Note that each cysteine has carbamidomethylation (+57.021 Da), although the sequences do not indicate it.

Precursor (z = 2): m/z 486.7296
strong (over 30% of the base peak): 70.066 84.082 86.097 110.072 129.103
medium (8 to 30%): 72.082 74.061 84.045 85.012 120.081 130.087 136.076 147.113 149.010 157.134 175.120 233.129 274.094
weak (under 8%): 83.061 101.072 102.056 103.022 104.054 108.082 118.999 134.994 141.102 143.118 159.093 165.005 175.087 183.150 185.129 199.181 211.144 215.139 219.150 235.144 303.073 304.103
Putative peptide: unassigned
Precursor neutral mass: 971.445 Da

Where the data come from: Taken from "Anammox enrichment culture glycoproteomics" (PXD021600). Species listed for the study: Candidatus Kuenenia stuttgartensis and Candidatus Brocadia sapporoensis. Sample conditions: material: enrichment culture biomass. Protease: trypsin. Peptides were fragmented with HCD and the spectra were recorded on Q Exactive.